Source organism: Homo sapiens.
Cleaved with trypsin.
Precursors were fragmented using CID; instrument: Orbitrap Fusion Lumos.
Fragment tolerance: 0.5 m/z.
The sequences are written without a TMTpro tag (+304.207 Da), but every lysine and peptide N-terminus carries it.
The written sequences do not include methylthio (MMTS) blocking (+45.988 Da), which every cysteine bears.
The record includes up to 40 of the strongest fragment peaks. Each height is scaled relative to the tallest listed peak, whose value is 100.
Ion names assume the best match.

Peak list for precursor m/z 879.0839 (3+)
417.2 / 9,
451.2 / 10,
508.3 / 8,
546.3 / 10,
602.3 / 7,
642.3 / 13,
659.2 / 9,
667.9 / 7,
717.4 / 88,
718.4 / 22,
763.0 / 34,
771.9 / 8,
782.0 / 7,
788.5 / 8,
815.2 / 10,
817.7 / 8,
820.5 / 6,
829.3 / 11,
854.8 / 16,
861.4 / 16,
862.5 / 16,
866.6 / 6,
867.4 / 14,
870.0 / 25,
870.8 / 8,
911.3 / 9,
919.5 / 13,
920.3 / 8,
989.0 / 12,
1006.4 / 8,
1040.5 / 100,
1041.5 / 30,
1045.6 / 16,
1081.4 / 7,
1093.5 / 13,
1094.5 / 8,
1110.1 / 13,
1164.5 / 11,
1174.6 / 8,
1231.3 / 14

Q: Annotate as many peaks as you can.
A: 417.2 is y3 +ELR, 546.3 is y4 +E, 659.2 is y5 +L, 788.5 is y6 +E, 919.5 is y7 +M, 1006.4 is y8 +S, 1093.5 is y9 +S, 1164.5 is y10 +A, 911.3 is b6, 1081.4 is b8 +GL, 771.9 is b13++, 815.2 is b14++ +S, 989.0 is b17++ +SME, 1045.6 is b18++ +L, 1110.1 is b19++ +E, 1174.6 is b20++ +E, 1231.3 is b21++ +L, 667.9 is y12-H2O++, 763.0 is b13-H2O++, 642.3 is y5-NH3 or b10++, 920.3 is y7 isotope, 1094.5 is y9 isotope

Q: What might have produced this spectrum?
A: EGSGFEGLDSSTASSMELEELR
ID confidence: 99%